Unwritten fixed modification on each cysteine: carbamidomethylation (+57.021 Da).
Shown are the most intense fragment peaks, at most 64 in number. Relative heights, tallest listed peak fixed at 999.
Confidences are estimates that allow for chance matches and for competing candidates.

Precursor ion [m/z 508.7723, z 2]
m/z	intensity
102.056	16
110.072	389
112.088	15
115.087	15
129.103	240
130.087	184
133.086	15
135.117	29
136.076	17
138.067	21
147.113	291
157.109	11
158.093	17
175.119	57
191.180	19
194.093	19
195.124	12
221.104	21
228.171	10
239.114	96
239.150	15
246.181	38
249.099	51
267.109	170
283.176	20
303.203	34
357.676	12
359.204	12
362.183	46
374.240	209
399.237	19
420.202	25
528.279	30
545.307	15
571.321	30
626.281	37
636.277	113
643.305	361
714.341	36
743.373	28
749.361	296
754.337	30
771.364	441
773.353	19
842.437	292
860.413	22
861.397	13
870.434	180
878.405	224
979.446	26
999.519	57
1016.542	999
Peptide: RLEEDAGVK
How sure: 99%
PTMs: none | Molecular formula: C42H73N13O16 | Error: +0.2 ppm | Share of listed intensity explained: 65% | Bond coverage: 6 of 8 | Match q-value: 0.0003 | Source protein: Amidinotransferase (Tb04.2L9.440, Q581V1) | Protein's organism: Trypanosoma brucei | Neutral mass: 1015.530 Da | Residues the ladder does not order: R1-E3
Matched peaks: p (1016.542) | b7 (771.364) | b5 (643.305) | a8 (842.437) | y1 (147.113) | y1-18 (129.103) | y4 (374.240) | y1-17 (130.087) | b8 (870.434) | y2 (246.181) | b5-17 (626.281) | b6 (714.341) | y3 (303.203) | b7-17 (754.337) | b4 (528.279) | a7 (743.373) | b3 (399.237) | Imm-E (102.056) | Imm-R-17 (112.088) | b6^2 (357.676) | y2-18 (228.171)

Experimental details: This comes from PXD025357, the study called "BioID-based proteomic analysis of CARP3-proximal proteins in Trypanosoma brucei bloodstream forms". The sample was prepared from Trypanosoma brucei. The peptides come from proteins digested with trypsin. The instrument in this experiment was Q Exactive. Multiply charged fragments may be listed at their singly charged m/z, since the data were charge-deconvoluted.